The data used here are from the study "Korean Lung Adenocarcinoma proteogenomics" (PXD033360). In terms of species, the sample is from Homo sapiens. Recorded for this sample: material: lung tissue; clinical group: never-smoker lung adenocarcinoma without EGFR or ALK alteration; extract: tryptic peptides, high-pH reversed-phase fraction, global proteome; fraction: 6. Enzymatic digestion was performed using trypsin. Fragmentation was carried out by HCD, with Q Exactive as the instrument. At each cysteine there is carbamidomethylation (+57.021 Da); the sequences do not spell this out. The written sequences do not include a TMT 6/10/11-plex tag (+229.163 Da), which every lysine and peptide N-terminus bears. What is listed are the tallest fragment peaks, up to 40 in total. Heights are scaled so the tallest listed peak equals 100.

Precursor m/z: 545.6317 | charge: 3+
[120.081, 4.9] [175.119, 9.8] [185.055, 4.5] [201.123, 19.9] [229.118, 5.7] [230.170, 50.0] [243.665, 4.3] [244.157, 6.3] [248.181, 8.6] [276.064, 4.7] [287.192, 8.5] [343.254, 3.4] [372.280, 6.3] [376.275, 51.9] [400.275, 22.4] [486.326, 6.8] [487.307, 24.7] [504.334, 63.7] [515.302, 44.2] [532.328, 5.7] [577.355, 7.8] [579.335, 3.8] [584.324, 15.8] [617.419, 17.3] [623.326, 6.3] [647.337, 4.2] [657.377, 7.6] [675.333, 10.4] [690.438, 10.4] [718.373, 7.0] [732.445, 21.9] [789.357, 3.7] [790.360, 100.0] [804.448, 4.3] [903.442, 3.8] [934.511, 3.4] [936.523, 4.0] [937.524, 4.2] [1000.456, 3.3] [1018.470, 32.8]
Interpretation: GLDCDIDIQK
Conf.: firm, 99%
Modifications: only the fixed ones | Formula: C64[13C]8H121N15[15N]2O23S | Monoisotopic mass: 1633.8751 Da | Mass error: -1.1 ppm | Matched intensity: 81% | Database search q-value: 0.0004 | Organism: Homo sapiens | Measured neutral mass: 1633.873 Da | Residues the ladder does not order: none
Matched peaks:
201.123	internal LD-CO
229.118	internal LD
230.170	intact tag
244.157	y2-NH3(2+)
276.064	internal DC
287.192	b1
372.280	a2
376.275	y1
400.275	b2
486.326	y2-H2O
487.307	a3
504.334	y2
515.302	b3
617.419	y3
647.337	a4
675.333	b4
732.445	y4
790.360	b5
903.442	b6
1000.456	b7-H2O
1018.470	b7